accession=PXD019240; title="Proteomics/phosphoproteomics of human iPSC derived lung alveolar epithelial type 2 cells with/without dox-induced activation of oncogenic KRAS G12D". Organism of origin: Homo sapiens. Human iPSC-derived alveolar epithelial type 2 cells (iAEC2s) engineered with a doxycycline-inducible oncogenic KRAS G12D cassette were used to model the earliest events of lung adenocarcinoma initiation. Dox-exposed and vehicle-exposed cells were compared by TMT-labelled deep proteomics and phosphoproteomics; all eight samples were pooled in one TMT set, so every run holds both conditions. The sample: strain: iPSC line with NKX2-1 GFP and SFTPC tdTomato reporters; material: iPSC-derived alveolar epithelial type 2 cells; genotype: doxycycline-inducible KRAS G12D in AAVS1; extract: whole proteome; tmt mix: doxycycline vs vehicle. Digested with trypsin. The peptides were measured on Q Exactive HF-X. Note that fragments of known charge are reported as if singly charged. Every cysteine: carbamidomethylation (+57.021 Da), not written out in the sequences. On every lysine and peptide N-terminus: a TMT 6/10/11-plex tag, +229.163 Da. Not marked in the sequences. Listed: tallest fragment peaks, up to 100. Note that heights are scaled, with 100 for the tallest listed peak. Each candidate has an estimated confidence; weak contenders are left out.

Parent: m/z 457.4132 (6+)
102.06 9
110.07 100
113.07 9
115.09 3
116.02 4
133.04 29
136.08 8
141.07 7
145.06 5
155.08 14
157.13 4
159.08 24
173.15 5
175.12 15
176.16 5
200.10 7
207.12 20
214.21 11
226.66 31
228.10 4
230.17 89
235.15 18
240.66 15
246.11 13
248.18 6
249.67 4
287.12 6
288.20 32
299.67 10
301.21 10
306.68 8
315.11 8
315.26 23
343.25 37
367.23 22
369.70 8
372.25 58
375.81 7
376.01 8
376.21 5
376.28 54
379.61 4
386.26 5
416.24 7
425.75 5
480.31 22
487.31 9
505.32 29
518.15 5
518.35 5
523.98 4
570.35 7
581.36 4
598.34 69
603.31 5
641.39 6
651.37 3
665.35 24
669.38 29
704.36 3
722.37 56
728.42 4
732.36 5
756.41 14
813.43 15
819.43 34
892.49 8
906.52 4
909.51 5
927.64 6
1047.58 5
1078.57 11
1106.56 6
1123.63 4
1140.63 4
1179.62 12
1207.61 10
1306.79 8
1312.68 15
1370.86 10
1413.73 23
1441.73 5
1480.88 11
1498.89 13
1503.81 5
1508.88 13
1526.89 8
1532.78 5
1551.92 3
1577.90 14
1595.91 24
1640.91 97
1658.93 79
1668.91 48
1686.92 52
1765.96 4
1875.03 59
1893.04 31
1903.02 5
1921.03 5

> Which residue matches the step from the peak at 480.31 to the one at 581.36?
The two peaks differ by 101.05; this matches threonine (T), residue mass 101.05.

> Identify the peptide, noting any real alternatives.
  IHTGDRPYKCPHPGCEK | 99%

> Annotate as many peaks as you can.
110.07 is imm(H); 230.17 is whole tag; 1658.93 is a10+; 722.37 is y4+; 376.28 is y1+; 1686.92 is b10+; 1668.91 is b10-H2O+; 343.25 is b1+; 819.43 is y5+; 1893.04 is a12+; 505.32 is y2+; 133.04 is imm(C(cam)); 665.35 is y3+; 315.26 is a1+; 480.31 is b2+; 240.66 is b2++; 1498.89 is a9+; 1508.88 is b9-H2O+; 102.06 is imm(E); 487.31 is y2-H2O+; 136.08 is imm(Y); 1526.89 is b9+; 892.49 is b11++; 315.11 is internal-PGC; 1903.02 is b12-H2O+; 1921.03 is b12+; 909.51 is b6+; 1765.96 is b11-H2O+; 581.36 is b3+; 704.36 is y4-H2O+